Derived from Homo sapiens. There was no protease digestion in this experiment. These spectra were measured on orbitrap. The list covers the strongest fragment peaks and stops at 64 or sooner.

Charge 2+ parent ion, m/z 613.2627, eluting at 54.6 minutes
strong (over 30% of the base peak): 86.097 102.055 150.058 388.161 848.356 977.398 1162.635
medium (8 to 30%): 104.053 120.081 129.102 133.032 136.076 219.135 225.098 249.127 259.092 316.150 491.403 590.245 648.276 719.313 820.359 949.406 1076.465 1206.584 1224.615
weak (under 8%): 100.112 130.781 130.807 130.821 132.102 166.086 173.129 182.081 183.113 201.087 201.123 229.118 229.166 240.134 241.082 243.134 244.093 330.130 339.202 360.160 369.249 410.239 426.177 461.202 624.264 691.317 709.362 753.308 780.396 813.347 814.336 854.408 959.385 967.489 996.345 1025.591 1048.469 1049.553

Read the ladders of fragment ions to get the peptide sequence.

Precursor: m/z 613.2627; charge: 2+; neutral mass: 1224.511 Da.

Stepping through the b ions from the N-terminus, beginning from a proton (1.007):
b2 225.098: +224.091 = a gap that could be H + S
b3 388.161: +163.063 = Y
b5 648.276: +260.115 = a gap that could be L/I + M(+15.99), or P + Y
b6 719.313: +71.037 = A
b7 848.356: +129.043 = E
b8 977.398: +129.042 = E
b9 1076.465: +99.067 = V
Going from the last b ion to the whole peptide (MH+ minus water): 131.04 = M

Combined: {224.091}Y{260.115}AEEVM. These steps give only the mass of each gap.

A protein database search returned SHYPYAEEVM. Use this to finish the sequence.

SH weighs 224.091, for the gap of 224.091.
PY weighs 260.116, for the gap of 260.115.
The whole peptide comes to 1224.512 Da, against 1224.511 measured.

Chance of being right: 0.99
Matched peaks: 102.055: immonium E, 104.053: immonium M, 136.076: immonium Y, 150.058: y1, 201.087: AE internal, 201.123: EV-CO internal, 225.098: b2, 229.118: EV internal, 241.082: EE-H2O internal, 249.127: y2, 259.092: EE internal, 330.130: AEE internal, 360.160: b6^2, 388.161: b3, 461.202: PYAE internal, 590.245: PYAEE internal, 648.276: b5, 691.317: a6, 719.313: b6, 820.359: y7-H2O, 848.356: b7, 949.406: a8, 959.385: b8-H2O, 977.398: b8, 1048.469: a9, 1076.465: b9